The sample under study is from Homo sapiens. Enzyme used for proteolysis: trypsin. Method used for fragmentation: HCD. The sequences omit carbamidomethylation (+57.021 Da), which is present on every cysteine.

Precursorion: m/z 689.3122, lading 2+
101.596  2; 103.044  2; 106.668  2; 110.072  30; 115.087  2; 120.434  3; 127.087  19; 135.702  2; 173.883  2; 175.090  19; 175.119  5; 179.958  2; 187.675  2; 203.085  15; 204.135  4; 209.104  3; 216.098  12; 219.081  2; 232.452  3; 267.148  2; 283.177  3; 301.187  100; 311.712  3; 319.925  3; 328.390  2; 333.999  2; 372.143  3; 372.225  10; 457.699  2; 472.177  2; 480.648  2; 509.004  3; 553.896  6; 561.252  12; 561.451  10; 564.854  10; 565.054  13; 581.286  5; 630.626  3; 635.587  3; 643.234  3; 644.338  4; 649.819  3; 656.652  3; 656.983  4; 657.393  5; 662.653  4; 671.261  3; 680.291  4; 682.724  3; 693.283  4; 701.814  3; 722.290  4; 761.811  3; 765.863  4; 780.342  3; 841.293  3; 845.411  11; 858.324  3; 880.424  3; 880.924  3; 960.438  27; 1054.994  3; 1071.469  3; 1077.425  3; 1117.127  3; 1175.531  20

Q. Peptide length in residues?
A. Number of residues: 14.

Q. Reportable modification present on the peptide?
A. No reportable modification.

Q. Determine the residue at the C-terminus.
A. Lysine, K.

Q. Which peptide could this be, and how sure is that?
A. AMSQDSNSNAAPGK - 99%

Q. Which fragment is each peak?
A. 175.090 = a2, 203.085 = b2, 204.135 = y2, 216.098 = internal SQ, 219.081 = internal MS, 283.177 = y3-H2O, 301.187 = y3, 372.225 = y4, 644.338 = y7, 845.411 = y9, 960.438 = y10, 1071.469 = y11-NH3, 1077.425 = b11, 1175.531 = y12

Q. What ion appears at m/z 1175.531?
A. Ion: y12. m/z: 1175.531. Corresponds to the last 12 residues (SQDSNSNAAPGK), charge 1+.

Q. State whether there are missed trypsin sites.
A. No, none.

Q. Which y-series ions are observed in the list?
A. y2, y3, y4, y7, y9, y10 and y12.

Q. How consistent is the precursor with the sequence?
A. The deviation from the calculated m/z of 689.3068 is +7.8 ppm.